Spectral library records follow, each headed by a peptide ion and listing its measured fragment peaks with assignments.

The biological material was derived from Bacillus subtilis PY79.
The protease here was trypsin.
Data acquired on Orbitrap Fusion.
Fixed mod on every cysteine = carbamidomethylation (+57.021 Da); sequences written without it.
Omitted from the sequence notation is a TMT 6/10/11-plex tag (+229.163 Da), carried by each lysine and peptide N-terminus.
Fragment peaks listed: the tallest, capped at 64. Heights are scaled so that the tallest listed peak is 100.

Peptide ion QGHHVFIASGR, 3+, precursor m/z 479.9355
552.310   100.0 b3; 110.071   84.0 imm H; 650.364   65.9 y6; 524.316   59.7 a3; 661.374   36.8 a4;
689.370   35.6 b4; 749.432   28.7 y7; 415.251   26.7 b2; 259.265   22.7; 503.295   19.3 y5;
358.229   14.4 b1; 390.210   13.7 y4; 230.170   11.7 intact tag; 209.140   11.3 internal HV-CO; 175.119   8.5 y1;
302.146   8.2 y3-NH3; 643.363   8.1; 508.320   8.0; 788.437   7.8 b5; 158.092   7.8 y1-NH3;
233.165   7.5 internal FI-CO; 373.184   7.1 y4-NH3; 645.378   6.9; 261.160   6.8 internal FI; 760.424   6.0;
247.144   5.6 internal VF; 248.181   5.6; 886.491   5.2 y8; 237.135   5.0 internal HV; 215.114   4.9 y2-NH3;
330.234   4.8 a1; 120.081   4.4 imm F; 671.358   4.3 b4-H2O; 319.173   4.0 y3; 219.149   3.8 internal VF-CO;
935.507   3.4 b6; 633.343   3.1 y6-NH3; 345.690   2.9; 176.160   2.9; 375.256   2.9;
959.529   2.8; 232.141   2.4 y2; 627.368   2.3; 376.277   2.3; 742.432   2.3;
507.287   2.3; 366.192   2.1; 490.319   2.0; 355.173   2.0; 112.087   2.0 imm R-NH3;
360.229   1.9 internal VFI; 761.446   1.8; 115.086   1.7; 172.108   1.7; 486.270   1.7 y5-NH3;
387.256   1.7 a2; 432.276   1.4; 116.071   1.3; 632.354   1.2; 164.118   1.2;
198.087   1.2; 332.196   1.2 internal FIA; 288.654   1.1; 732.420   1.1
Match probability: 99%

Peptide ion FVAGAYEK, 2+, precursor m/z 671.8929
259.265   100.0; 230.171   39.4 intact tag; 1342.780   19.2 prec; 1184.648   18.4; 377.239   16.9 b1;
376.277   11.7 y1; 476.308   9.7 b2; 867.479   9.1 y6; 349.245   7.9 a1; 675.404   7.8 b5;
796.442   7.4 y5; 505.320   6.1 y2; 604.367   6.0 b4; 547.346   5.8 b3; 640.360   5.6;
668.383   5.5 y3; 248.181   5.3; 966.547   5.2 y7; 176.160   4.9; 188.160   4.3;
1121.588   4.0; 448.313   3.9 a2; 967.515   3.9 b7; 1113.614   3.3; 838.467   3.1 b6;
647.409   2.4 a5; 110.072   2.3; 739.421   2.2 y4; 315.260   1.8; 136.076   1.6 imm Y;
1167.639   1.5; 810.473   1.4 a6; 626.363   1.4; 447.314   1.3; 473.330   1.3;
985.521   1.3; 437.288   1.2; 499.288   1.2; 638.317   1.2; 1354.768   1.2;
313.208   1.1; 598.356   1.0; 1093.587   1.0; 229.167   1.0; 178.235   1.0;
709.347   1.0
Match probability: 99%

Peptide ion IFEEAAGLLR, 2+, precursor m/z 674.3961
259.270   100.0; 1189.654   81.8; 230.171   49.3 intact tag; 947.506   39.0 b7; 1005.538   34.1 y9;
175.119   21.1 y1; 748.410   18.2 b4; 819.448   17.4 b5; 1172.634   17.4; 343.255   14.1 b1;
315.260   13.3 a1; 600.385   12.5 y6; 729.427   12.2 y7; 890.483   12.1 b6; 1118.622   11.7;
120.081   9.7 imm F; 1060.588   9.7 b8; 619.367   7.7 b3; 490.323   7.6 b2; 376.277   7.3;
110.072   7.1; 271.177   6.4 y2-NH3; 1506.764   5.5; 858.470   5.2 y8; 176.160   4.9;
188.160   4.9; 248.182   4.4; 1032.592   4.4 a8; 158.093   4.3 y1-NH3; 986.452   4.3;
1606.842   3.7; 406.162   3.3 internal FEE; 1216.668   3.2; 136.076   2.9; 720.415   2.8 a4;
410.227   2.8; 605.384   2.8; 1694.787   2.7; 1218.649   2.6; 156.114   2.6;
277.119   2.6 internal FE; 630.358   2.6; 231.114   2.4; 329.240   2.4; 458.310   2.4 y4;
1704.907   2.3; 801.427   2.3; 534.348   2.2; 591.372   2.2 a3; 574.839   2.2;
1171.645   2.1; 791.453   2.1 a5; 985.450   2.1; 433.300   2.1; 779.444   2.0;
977.628   2.0; 823.448   2.0; 288.204   1.9 y2; 442.324   1.9; 665.390   1.8 prec-H2O 2+;
825.415   1.8; 529.347   1.8 y5; 242.151   1.7 internal AGL; 441.283   1.7 y4-NH3
Match probability: 99%

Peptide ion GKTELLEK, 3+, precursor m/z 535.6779
1605.023   100.0 prec; 1446.893   74.1; 259.268   62.0; 1288.771   16.8; 1290.765   16.4;
874.543   16.0 b4; 230.171   12.5 intact tag; 987.628   10.3 b5; 1375.858   8.1; 1429.876   7.9;
1229.754   7.6 b7; 1100.712   7.1 b6; 376.277   5.8 y1; 846.547   5.5 a4; 505.320   5.2 y2;
618.405   4.9 y3; 1247.764   4.7; 912.487   4.7; 959.632   4.6 a5; 731.489   4.0 y4;
1217.728   4.0; 1072.618   3.7; 1271.742   2.8; 942.581   2.7; 1587.014   2.6;
961.581   2.5 y6; 1072.717   2.5 a6; 829.498   2.3; 1402.867   2.3; 266.693   2.3;
716.413   2.3; 176.160   2.0; 1071.624   1.9; 1475.891   1.8; 860.532   1.8 y5;
1560.995   1.7; 1089.635   1.7; 1417.869   1.7; 188.160   1.6; 616.456   1.5 a2;
508.265   1.5; 1201.761   1.4 a7; 315.260   1.4; 500.305   1.4; 745.501   1.4 b3;
717.503   1.3 a3; 562.357   1.3; 317.259   1.2; 1318.840   1.2 y7; 543.337   1.1;
714.946   1.1; 911.486   1.1; 175.119   1.1; 532.311   1.1; 644.452   1.1 b2;
723.432   1.0; 1246.761   1.0; 801.503   1.0
Match probability: 99%

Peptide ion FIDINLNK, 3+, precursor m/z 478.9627
605.352   100.0 b3; 496.836   48.6; 490.322   39.0 b2; 259.266   30.1; 230.171   22.4 intact tag;
150.114   22.0; 376.277   15.1 y1; 832.482   12.2 b5; 718.433   11.9 b4; 150.097   11.5;
236.998   9.1; 473.293   9.0 prec-NH3 3+; 460.816   8.1; 603.406   8.0 y3; 440.847   7.6;
377.240   6.7 b1; 255.009   6.6; 150.151   6.4; 1365.376   6.2; 264.993   5.1;
773.634   4.4; 533.312   3.4; 533.366   3.4; 626.347   3.4; 712.544   3.4;
537.714   3.3; 528.488   3.3; 487.757   3.2; 546.497   3.2; 612.452   3.2;
627.502   3.1; 183.024   3.0; 354.117   3.0; 228.135   2.9 internal IN; 491.147   2.9;
195.221   2.6; 200.140   2.6 internal IN-CO; 234.814   2.4; 205.632   2.3; 132.633   2.2;
189.806   2.1; 144.725   2.0; 149.959   2.0; 146.915   2.0; 120.081   1.9 imm F;
104.575   1.3
Match probability: 99%